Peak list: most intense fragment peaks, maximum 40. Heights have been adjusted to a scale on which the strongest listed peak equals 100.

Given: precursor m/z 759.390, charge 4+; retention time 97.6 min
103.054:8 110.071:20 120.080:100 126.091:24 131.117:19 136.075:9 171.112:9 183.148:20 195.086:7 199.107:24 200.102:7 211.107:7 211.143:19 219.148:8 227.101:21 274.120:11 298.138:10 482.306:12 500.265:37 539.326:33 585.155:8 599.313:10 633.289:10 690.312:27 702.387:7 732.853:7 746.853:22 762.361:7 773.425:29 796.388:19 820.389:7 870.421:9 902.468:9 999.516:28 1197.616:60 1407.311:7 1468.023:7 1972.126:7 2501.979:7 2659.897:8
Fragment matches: 110.071 [H immonium], 120.080 [F immonium], 136.075 [Y immonium], 171.112 [int IG], 183.148 [int PI-CO], 195.086 [int GH], 199.107 [int PT], 211.143 [int PI], 227.101 [int EP], 274.120 [b2], 298.138 [int PEA], 482.306 [y4], 500.265 [y9²⁺], 539.326 [y5], 599.313 [y11²⁺], 633.289 [b11²⁺], 690.312 [b12²⁺], 702.387 [y6], 746.853 [b13²⁺], 773.425 [y7], 796.388 [b14²⁺], 902.468 [y8], 999.516 [y9], 1197.616 [y11]
Plausible peptides: {"IC(+57.02)EPIGHVEETNIVFVPTPEAYGPPIR": "fairly confident"}
Modified residues: carbamidomethylation on C2; Chemical formula: C138H212N34O41S; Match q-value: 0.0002; Source protein: UNC-52/Perlecan, putative (Bm8494, A0A4E9FES7); Species: Brugia malayi

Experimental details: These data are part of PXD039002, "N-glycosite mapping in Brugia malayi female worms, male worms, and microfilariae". organism=Brugia malayi. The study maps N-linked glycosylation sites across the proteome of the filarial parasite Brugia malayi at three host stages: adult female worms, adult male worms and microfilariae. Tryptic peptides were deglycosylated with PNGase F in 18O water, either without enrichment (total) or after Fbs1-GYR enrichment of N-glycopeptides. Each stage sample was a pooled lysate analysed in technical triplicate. Sample details: material: whole worms; time: adult female; treatment: PNGase F deglycosylation in 18O water; extract: total tryptic peptides (no enrichment). Digestion was done with trypsin. Setup: Q Exactive, HCD.